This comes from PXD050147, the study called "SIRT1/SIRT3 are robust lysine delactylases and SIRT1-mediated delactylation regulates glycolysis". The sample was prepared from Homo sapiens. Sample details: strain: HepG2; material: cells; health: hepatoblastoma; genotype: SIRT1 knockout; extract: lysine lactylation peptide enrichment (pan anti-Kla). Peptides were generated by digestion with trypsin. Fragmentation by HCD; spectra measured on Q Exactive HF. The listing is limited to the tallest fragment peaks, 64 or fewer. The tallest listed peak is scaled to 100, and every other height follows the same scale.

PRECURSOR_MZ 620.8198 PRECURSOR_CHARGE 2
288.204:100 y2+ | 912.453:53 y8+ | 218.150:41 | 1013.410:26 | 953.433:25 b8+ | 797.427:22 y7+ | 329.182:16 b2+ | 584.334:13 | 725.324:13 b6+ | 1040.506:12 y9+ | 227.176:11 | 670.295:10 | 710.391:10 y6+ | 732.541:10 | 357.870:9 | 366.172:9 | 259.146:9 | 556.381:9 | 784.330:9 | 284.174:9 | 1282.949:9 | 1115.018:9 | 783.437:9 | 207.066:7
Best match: K[+72.0211]QDSGHLDLR (90%)
Mods: lactylation on K1
Molecular formula: C51H85N17O19
Theoretical neutral mass: 1239.6208 Da
Precursor error: +3.5 ppm
Matched intensity: 55%
Cleavages seen: 6 of 9
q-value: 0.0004
Protein match: N(6)-adenosine-methyltransferase catalytic subunit METTL3 (METTL3, Q86U44)
Location: 27-36
Observed mass: 1239.625 Da
Order not shown by the fragments: G5-H6, L7-D8, L9-R10